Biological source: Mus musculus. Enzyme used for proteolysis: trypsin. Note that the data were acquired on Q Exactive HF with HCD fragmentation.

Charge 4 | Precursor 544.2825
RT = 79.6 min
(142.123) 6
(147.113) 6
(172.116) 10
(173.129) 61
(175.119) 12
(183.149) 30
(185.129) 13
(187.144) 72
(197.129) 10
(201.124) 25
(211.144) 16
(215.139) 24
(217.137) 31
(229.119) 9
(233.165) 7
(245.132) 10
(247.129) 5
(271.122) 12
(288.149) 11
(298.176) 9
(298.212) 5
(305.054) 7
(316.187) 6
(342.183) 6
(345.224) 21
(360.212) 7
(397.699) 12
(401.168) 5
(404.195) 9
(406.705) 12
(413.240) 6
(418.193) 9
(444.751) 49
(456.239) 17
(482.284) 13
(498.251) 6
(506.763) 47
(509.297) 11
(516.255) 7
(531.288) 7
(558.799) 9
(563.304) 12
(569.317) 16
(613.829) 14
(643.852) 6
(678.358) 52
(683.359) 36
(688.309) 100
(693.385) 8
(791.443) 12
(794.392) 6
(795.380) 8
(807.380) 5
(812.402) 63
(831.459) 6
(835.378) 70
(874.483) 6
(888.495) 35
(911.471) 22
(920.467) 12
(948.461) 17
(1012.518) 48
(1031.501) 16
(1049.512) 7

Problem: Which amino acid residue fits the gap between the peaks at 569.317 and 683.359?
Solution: Observed difference: 114.042. Matching residue: asparagine (N). Residue mass: 114.043.

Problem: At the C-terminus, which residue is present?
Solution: Arginine, written R.

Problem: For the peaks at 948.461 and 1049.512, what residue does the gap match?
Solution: Observed 101.051, residue mass 101.048, matched to threonine (T).

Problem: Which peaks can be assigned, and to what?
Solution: y(1) (175.12), y(3) (345.22), y(4) (482.28), y(5) (569.32), y(6) (683.36), y(6)(2+) (342.18), y(7) (812.40), y(7)(2+) (406.71), y(8) (911.47), y(8)(2+) (456.24), y(9) (1012.52), y(9)(2+) (506.76), y(10)(2+) (563.30), y(11)(2+) (613.83), b(2) (288.15), b(6) (688.31), b(7) (835.38), b(7)(2+) (418.19), b(8) (948.46), b(9) (1049.51), y(7)-H2O (794.39), y(7)-NH3 (795.38), y(7)-H2O(2+) (397.70), y(9)-NH3(2+) (498.25), b(2)-NH3 (271.12), b(9)-H2O (1031.50), b(9)-H2O(2+) (516.26), a(7) (807.38), a(8) (920.47), int(TV-CO) (173.13), int(LT-CO) (187.14), int(LT-H2O) (197.13), int(TV) (201.12), int(LT) (215.14), int(VE) (229.12), int(TIT-H2O) (298.18), int(TIT) (316.19), int(PSTD) (401.17)

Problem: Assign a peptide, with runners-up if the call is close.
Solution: MRPSTDFLTITVENSHGLR (near certain, 99%)

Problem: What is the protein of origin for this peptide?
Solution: Complement C4-A (C4a, A0AAQ4VMX2), residues 165 to 183; it is shared, with other genes numbering 6.

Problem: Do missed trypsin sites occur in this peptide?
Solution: Count: 0.

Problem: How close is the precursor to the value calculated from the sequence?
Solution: Expected m/z 544.2810; deviation +2.7 ppm.